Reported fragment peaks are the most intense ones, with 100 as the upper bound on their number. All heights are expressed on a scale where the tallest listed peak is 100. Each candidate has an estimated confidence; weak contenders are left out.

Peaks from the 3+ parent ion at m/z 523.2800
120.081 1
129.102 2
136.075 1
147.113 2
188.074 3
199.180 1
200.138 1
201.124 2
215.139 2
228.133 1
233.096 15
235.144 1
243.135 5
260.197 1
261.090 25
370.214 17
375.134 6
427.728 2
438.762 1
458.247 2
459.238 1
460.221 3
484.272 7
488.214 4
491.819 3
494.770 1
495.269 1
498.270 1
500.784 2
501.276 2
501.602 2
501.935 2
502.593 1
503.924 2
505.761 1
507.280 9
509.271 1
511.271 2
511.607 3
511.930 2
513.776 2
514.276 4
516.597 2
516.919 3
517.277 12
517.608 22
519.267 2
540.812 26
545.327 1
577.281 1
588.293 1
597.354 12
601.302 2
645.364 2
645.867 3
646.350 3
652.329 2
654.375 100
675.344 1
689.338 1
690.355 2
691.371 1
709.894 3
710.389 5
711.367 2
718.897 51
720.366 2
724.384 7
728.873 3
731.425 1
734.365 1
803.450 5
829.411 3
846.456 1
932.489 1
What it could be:
  MENILLDERGHLK (confidence 99%)
PTMs: none
Elemental formula: C67H114N20O21S
Theoretical neutral mass: 1566.8188 Da
Precursor mass error: -0.4 ppm
Intensity explained: 76%
Bond coverage: 9 of 12
Measured neutral mass: 1566.818 Da
Order taken from the database: E8-H11
Annotated peaks: [(129.102, "y1-H2O"), (147.113, "y1"), (200.138, "internal NI-CO"), (228.133, "internal NI"), (233.096, "a2"), (260.197, "y2"), (261.090, "b2"), (370.214, "y6^2"), (375.134, "b3"), (427.728, "y7^2"), (460.221, "a4"), (484.272, "y8^2"), (488.214, "b4"), (517.277, "p-H2O^3"), (517.608, "p-NH3^3"), (540.812, "y9^2"), (577.281, "b10-H2O^2"), (597.354, "y10^2"), (601.302, "b5"), (645.364, "y11-H2O^2"), (645.867, "y11-NH3^2"), (654.375, "y11^2"), (709.894, "y12-H2O^2"), (710.389, "y12-NH3^2"), (711.367, "b12^2"), (718.897, "y12^2"), (829.411, "b7")]

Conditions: Spectra were acquired by HCD fragmentation. No biological sample was used; the peptides were synthesised.